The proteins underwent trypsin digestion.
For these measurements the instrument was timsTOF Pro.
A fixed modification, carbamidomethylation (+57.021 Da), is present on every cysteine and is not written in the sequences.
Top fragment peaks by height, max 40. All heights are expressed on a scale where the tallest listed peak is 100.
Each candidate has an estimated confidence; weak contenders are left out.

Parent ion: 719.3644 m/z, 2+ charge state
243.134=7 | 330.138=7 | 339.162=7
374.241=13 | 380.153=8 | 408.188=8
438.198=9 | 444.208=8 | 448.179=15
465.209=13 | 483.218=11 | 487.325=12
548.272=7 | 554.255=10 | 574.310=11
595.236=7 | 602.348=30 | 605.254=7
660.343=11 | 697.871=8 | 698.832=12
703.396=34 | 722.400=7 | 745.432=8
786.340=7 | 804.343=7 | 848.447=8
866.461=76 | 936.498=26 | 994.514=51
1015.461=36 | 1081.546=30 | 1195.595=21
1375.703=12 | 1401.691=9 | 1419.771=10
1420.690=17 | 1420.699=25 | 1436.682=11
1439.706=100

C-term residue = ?
K, lysine.

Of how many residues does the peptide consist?
13 residues long.

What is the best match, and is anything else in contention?
ELNSGAYTDIVQK
Assignment confidence: firm, 99%
Next best: n/a

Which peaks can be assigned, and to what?
243.134: b2+, 330.138: internal NSGA, 339.162: b3-H2O+, 374.241: y3+, 444.208: b4+, 483.218: b5-H2O+, 487.325: y4+, 554.255: b6-H2O+, 602.348: y5+, 703.396: y6+, 848.447: y7-H2O+, 866.461: y7+, 994.514: y9+, 1081.546: y10+, 1195.595: y11+

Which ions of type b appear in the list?
b2 and b4.

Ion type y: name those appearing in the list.
y3, y4, y5, y6, y7, y9, y10 and y11.